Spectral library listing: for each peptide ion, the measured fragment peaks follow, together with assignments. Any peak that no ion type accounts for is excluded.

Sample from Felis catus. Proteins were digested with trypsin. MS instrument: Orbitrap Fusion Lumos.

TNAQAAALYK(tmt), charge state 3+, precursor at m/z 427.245
m/z 101.071 | ab 3 | annotation imm. Q
m/z 136.076 | ab 49 | annotation imm. Y
m/z 186.087 | ab 5 | annotation int. NA
m/z 200.103 | ab 7 | annotation int. AQ
m/z 216.098 | ab 9 | annotation b2+
m/z 230.170 | ab 37 | annotation cleaved tag
m/z 271.140 | ab 6 | annotation int. AQA
m/z 376.276 | ab 100 | annotation y1+
m/z 415.195 | ab 6 | annotation b4+
m/z 469.206 | ab 7 | annotation b5-NH3+
m/z 486.231 | ab 7 | annotation b5+
m/z 539.258 | ab 5 | annotation b6-H2O+
m/z 539.339 | ab 99 | annotation y2+
m/z 540.238 | ab 7 | annotation b6-NH3+
m/z 652.422 | ab 12 | annotation y3+
m/z 723.459 | ab 9 | annotation y4+
Match probability: 0.99